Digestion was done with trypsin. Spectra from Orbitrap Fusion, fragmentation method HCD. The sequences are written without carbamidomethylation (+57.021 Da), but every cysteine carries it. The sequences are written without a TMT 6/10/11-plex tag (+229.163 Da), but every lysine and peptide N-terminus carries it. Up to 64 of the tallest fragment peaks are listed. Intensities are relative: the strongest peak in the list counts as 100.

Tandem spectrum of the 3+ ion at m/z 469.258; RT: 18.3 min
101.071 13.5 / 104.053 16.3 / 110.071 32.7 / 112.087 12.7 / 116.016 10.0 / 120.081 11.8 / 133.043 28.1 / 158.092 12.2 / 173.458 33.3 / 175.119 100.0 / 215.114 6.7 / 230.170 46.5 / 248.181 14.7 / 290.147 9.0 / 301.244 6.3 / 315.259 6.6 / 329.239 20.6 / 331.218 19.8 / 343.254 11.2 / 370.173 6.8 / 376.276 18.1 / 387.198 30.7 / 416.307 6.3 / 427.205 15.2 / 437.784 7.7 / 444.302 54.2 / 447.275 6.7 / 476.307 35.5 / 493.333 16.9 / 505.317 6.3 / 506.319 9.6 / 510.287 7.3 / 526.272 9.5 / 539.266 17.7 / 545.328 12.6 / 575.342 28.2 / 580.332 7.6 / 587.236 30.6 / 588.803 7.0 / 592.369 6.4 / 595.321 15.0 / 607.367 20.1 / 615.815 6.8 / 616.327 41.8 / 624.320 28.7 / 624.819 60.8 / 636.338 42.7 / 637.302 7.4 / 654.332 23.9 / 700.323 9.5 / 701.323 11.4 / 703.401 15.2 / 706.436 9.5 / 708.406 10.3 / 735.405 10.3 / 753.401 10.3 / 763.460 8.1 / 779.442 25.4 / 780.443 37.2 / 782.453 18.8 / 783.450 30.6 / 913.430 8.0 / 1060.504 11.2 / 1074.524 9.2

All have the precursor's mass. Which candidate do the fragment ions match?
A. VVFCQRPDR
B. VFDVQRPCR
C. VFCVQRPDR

It is C, VFCVQRPDR.

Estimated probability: 99%
Explained peaks:
- y1, 175.119
- intact tag, 230.170
- b3, 636.338
- b8²⁺, 616.327
- b2, 476.307
- y3, 387.198
- Imm-C(cam), 133.043
- y5-NH3, 654.332
- b1, 329.239
- y8²⁺, 539.266
- Imm-Q, 101.071
- Imm-R-NH3, 112.087
- y1-NH3, 158.092
- Imm-F, 120.081
- y8-NH3, 1060.504
- y6-NH3, 753.401
- b4, 735.405
- y4-NH3, 526.272
- y2, 290.147
- y7-NH3, 913.430
- b6²⁺, 510.287
- y3-NH3, 370.173
- a1, 301.244
Probable second peptide in the scan: TIMQLCHDR/3 at m/z 468.24, with y3 427.205, b2 444.302, b3 575.342, y4 587.236, y5 700.323, b4 703.401